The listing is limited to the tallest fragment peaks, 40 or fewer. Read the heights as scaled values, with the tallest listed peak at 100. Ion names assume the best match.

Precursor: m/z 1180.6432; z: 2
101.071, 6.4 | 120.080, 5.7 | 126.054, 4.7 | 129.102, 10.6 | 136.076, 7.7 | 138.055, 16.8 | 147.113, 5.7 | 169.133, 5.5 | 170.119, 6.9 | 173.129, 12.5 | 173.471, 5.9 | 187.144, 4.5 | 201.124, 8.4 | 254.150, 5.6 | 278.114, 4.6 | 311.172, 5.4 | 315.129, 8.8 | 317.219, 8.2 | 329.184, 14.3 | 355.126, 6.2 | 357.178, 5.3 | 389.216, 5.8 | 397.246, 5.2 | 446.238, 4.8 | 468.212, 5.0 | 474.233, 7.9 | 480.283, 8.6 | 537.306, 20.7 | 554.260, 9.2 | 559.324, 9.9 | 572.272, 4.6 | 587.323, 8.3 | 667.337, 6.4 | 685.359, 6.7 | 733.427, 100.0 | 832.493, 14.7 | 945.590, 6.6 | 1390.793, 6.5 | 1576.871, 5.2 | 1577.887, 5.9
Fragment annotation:
- y7, 733.427
- y5, 537.306
- y8, 832.493
- b3, 329.184
- a2, 173.129
- y1-H2O, 129.102
- b6-H2O, 554.260
- internal QAD, 315.129
- y4, 480.283
- b2, 201.124
- internal PVGYGI, 587.323
- y3, 317.219
- internal PVGYG, 474.233
- imm. Y, 136.076
- b7, 685.359
- y9, 945.590
- y13, 1390.793
- imm. Q, 101.071
- b7-H2O, 667.337
- y14 M+1, 1577.887
- y1, 147.113
- internal PVG, 254.150
- b3-H2O, 311.172
- internal ADGL, 357.178
- y14, 1576.871
- b6, 572.272
- internal GYG, 278.114
What it could be:
- SIQADGLVWGSSK[hydroxyisobutyryl]LVPVGYGIK - 90%
Calculated mass: 2359.2787 Da
Matched intensity: 78%
Backbone bonds with an ion: 13 of 21
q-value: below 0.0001
Stretches of unproven order: S1-I2, A4-G6, G10-K13, P16-V17, G20-I21

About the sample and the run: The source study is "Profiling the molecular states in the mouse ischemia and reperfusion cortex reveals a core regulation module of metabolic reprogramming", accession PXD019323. The sample was obtained from Mus musculus. The protease here was trypsin. Fragmentation was carried out by HCD, with Q Exactive Plus as the instrument.